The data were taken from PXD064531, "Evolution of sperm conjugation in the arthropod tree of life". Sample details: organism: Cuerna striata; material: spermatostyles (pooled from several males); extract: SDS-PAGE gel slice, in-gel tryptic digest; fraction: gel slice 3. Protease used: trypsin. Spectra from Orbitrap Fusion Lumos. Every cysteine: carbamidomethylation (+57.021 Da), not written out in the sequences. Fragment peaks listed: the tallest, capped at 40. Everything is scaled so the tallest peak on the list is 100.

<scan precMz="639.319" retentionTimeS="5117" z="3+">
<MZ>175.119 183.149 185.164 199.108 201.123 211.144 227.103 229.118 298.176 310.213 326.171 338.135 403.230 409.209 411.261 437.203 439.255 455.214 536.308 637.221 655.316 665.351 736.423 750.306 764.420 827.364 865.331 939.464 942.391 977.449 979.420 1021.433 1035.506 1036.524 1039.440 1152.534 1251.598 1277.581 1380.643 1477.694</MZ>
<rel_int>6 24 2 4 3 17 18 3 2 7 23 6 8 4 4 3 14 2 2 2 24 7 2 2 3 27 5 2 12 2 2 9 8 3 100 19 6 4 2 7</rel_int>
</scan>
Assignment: PIVEPEVLPDGDHDLDR
Match confidence: very strong
Elemental formula: C83H130N22O30 | Backbone bonds with an ion: 12 of 16 | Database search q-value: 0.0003 | Protein match: Fructose-bisphosphate aldolase (g.16778, A0A1B6GBI6)
Matched peaks:
175.119 → y1
183.149 → a2
199.108 → EP-CO internal
201.123 → VE-CO internal
211.144 → b2
227.103 → EP internal
229.118 → VE internal
310.213 → b3
326.171 → VEP internal
403.230 → y3
411.261 → a4
439.255 → b4
455.214 → VEPE internal
536.308 → b5
637.221 → PDGDHD internal
655.316 → y5
665.351 → b6
736.423 → a7
764.420 → b7
827.364 → y7
942.391 → y8
1021.433 → y9-H2O
1039.440 → y9
1152.534 → y10
1251.598 → y11
1380.643 → y12
1477.694 → y13